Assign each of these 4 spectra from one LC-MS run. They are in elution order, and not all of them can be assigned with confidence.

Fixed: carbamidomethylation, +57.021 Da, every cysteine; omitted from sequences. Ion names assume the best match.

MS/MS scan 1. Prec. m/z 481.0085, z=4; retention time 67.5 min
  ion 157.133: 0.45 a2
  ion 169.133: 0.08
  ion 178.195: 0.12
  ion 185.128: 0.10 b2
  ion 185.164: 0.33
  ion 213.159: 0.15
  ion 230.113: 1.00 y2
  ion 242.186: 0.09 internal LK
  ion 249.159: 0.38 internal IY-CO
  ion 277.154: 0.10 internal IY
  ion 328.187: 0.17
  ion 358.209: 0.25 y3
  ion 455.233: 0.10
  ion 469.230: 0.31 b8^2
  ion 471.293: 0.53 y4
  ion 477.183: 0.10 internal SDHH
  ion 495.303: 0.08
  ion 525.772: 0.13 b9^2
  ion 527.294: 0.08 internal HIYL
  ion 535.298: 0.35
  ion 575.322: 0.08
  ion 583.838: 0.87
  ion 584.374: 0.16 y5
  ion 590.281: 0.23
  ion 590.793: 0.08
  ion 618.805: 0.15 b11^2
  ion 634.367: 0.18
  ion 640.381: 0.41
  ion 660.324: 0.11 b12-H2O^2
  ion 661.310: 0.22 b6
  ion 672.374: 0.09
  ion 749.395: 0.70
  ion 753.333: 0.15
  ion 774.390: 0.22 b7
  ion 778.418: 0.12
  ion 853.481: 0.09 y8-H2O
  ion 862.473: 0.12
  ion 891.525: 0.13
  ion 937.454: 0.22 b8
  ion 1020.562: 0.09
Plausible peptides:
* ALSDHHIYLEGTLLKPN (0.99)
Matched intensity: 50%
Bond coverage: 10 of 16
Protein: Fructose-bisphosphate aldolase A (ALDOA, P04075)
Residues: 216-232
Protein's organism: Homo sapiens
Specificity: one end was not made by the enzyme
Stretches of unproven order: A1-L2, S3-H6, E10-G11, P16-N17

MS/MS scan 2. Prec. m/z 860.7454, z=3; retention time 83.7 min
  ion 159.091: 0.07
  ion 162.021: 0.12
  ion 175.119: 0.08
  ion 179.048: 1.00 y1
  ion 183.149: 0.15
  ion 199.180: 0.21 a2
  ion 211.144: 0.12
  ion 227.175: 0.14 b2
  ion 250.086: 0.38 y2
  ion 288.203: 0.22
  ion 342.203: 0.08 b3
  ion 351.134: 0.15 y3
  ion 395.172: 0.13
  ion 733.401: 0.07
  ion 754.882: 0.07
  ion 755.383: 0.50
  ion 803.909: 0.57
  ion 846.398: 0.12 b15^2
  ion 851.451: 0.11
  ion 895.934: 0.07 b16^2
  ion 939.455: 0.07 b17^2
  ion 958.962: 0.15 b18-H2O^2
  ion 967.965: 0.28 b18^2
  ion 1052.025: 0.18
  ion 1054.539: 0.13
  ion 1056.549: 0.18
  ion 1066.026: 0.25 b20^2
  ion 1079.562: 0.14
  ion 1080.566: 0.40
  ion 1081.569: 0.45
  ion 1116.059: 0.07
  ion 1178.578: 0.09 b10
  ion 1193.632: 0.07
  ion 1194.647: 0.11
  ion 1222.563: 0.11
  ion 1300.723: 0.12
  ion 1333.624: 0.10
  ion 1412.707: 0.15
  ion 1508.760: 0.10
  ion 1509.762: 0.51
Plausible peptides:
* ILDEDKESTFGYVHGVSGPVVTAC (0.90)
Matched intensity: 37%
Bond coverage: 11 of 23
Protein: V-type proton ATPase catalytic subunit A (ATP6V1A, P38606)
Residues: 9-32
Protein's organism: Homo sapiens
Specificity: one end was not made by the enzyme
Stretches of unproven order: E4-F10, G11-G15, P19-V20

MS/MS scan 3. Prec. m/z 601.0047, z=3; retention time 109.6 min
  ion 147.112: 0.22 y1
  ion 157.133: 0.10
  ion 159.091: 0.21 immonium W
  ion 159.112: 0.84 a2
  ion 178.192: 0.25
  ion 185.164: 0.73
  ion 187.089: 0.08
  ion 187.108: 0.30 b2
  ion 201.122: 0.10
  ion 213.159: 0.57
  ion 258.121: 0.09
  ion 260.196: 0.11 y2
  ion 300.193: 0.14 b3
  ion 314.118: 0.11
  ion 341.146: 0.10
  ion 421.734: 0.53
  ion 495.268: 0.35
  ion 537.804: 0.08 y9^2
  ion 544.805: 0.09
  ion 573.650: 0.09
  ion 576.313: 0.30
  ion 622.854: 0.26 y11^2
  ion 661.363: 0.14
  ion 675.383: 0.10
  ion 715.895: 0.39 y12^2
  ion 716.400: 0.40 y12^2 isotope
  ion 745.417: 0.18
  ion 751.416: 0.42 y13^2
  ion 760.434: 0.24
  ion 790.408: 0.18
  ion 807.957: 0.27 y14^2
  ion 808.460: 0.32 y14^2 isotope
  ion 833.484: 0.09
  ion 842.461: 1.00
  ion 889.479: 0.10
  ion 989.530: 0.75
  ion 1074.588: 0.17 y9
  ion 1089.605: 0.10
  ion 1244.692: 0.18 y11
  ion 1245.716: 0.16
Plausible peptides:
* SVIAWGLSLERPTMIK (0.90)
Matched intensity: 40%
Bond coverage: 7 of 15
Protein: Phenylalanine--tRNA ligase alpha subunit (FARSA, Q9Y285)
Residues: 453-468
Protein's organism: Homo sapiens
Specificity: one end was not made by the enzyme
Stretches of unproven order: S1-V2, G6-L7, S8-M14

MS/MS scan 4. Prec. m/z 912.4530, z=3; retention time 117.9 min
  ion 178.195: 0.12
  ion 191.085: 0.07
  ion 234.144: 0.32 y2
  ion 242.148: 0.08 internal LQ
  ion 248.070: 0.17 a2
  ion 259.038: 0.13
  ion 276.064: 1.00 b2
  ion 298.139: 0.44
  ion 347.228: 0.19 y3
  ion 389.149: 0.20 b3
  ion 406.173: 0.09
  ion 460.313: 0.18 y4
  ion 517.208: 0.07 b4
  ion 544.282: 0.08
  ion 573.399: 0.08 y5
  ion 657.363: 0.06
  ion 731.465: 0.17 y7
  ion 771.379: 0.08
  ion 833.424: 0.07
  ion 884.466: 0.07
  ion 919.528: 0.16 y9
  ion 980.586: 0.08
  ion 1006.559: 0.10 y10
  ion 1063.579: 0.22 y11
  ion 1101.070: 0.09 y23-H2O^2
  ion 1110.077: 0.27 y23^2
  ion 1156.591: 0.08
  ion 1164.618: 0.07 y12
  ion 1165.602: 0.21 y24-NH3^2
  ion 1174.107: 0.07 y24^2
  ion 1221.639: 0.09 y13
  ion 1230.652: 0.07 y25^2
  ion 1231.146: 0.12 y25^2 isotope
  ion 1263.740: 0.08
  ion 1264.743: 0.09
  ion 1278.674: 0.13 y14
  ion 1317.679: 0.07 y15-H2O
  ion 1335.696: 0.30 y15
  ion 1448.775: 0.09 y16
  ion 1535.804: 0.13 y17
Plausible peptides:
* DCLQGFQLTHSLGGGTGSGMGTLLISK (0.50)
* DCLQGFQLTHSLGGGTGSGMGTLLLSK (0.50)
The I/L forms fit the peaks equally well.

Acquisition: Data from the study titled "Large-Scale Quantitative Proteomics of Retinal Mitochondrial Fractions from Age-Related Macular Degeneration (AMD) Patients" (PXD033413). The sample was taken from Homo sapiens. Experimental condition: material: retinal pigment epithelium, organelle-enriched fraction; clinical group: early AMD (Minnesota Grading System stage 2). Proteins were cut into peptides with trypsin. Spectrometer: Orbitrap Fusion Lumos.